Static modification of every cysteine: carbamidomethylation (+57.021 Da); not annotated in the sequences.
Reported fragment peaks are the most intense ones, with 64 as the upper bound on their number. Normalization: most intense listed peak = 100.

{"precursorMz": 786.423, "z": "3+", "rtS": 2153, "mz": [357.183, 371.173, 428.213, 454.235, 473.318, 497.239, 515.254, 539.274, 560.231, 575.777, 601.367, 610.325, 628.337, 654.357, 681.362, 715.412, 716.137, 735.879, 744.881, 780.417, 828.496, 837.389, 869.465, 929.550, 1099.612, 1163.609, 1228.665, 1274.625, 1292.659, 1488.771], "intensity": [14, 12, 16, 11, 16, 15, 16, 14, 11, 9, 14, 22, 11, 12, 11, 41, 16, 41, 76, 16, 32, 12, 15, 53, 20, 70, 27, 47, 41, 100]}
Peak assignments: y4 = 473.318, y5 +Q = 601.367, y6 +N = 715.412, y7 +L = 828.496, y8 +T = 929.550, y10 +SM(ox) = 1163.609, y11 +E = 1292.659, y13 +PV = 1488.771, y13++ = 744.881, y14++ +A = 780.417, b4 = 357.183, b5 +A = 428.213, b6 +S = 515.254, b7 +I = 628.337, b10 +LGA = 869.465, y10-CH4SO = 1099.612, y11-CH4SO = 1228.665, y11-H2O = 1274.625, y13-H2O++ = 735.879, b6-H2O = 497.239, b7-H2O = 610.325
Proposed peptides:
1. AVADASILGAPVESM(ox)TLNQQVVK	0.99
Modifications: oxidation on M15 | Matched intensity: 87% | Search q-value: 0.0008 | Measured neutral mass: 2356.247 Da | Specificity: one end was not made by the enzyme

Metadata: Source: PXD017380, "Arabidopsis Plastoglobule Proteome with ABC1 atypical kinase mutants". Biological source: Arabidopsis thaliana. Experimental condition: strain: Col-0; time: 2.5 weeks growth; medium: soil, 16 hour photoperiod. Proteins were cut into peptides with trypsin. The measurements were made on Q Exactive.